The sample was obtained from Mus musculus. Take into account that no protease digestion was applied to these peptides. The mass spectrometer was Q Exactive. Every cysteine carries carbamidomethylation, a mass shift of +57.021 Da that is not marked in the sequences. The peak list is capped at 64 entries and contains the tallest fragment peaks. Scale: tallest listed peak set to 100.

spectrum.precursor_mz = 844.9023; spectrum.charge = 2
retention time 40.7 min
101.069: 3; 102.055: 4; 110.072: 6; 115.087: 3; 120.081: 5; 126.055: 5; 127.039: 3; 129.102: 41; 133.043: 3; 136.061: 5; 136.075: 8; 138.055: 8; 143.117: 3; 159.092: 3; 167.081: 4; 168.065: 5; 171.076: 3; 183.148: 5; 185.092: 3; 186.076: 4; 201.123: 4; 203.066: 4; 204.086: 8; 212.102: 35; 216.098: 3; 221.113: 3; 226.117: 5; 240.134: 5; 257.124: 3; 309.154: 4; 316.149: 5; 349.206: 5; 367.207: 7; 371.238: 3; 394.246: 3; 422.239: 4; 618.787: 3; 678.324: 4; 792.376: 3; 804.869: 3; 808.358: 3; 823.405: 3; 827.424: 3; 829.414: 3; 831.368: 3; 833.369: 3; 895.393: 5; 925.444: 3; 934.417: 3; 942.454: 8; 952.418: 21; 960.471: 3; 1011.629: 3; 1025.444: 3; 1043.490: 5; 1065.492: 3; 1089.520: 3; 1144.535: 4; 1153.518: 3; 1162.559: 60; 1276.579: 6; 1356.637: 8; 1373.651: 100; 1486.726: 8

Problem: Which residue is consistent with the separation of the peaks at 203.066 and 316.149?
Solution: Difference 113.083, in line with leucine or isoleucine (L/I) (residue mass 113.084).

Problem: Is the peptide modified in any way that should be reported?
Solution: No reportable modification.

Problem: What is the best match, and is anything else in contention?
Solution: SDIPNPIGSENSEKTT
Match confidence: confident
Close rivals: n/a

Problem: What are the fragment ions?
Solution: 102.055 -> y1-H2O, 203.066 -> b2, 212.102 -> int PN, 221.113 -> y2, 309.154 -> int PNP, 316.149 -> b3, 349.206 -> y3, 422.239 -> int IPNP, 678.324 -> y13-H2O++, 792.376 -> y15-H2O++, 808.358 -> y7, 895.393 -> y8, 934.417 -> y9-H2O, 952.418 -> y9, 1065.492 -> y10, 1144.535 -> y11-H2O, 1162.559 -> y11, 1276.579 -> y12, 1356.637 -> y13-NH3, 1373.651 -> y13, 1486.726 -> y14

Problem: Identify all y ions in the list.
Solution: y2, y3, y7, y8, y9, y10, y11, y12, y13 and y14.